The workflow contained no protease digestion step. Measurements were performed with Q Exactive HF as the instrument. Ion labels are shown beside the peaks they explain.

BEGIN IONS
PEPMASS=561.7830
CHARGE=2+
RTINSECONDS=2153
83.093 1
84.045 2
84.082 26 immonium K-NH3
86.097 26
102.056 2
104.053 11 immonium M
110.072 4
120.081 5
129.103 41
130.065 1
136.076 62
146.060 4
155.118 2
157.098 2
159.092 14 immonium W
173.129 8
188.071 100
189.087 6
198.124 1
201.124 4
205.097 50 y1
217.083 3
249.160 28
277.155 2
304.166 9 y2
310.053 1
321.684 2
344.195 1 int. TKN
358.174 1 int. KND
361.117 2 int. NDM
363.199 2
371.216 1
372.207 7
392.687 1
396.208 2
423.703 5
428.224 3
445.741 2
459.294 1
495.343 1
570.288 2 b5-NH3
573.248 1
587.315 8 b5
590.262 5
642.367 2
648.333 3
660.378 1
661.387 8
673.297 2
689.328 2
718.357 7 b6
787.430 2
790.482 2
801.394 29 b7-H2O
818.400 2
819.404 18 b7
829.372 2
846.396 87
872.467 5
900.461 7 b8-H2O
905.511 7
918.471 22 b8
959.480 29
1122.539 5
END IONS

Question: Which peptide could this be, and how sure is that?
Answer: KTKNDMTVW (99%)

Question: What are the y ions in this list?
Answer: y1 and y2.

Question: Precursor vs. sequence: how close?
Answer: The theoretical m/z is 561.7842, which gives an error of -2.2 ppm.

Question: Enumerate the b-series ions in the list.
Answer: b5, b6, b7 and b8.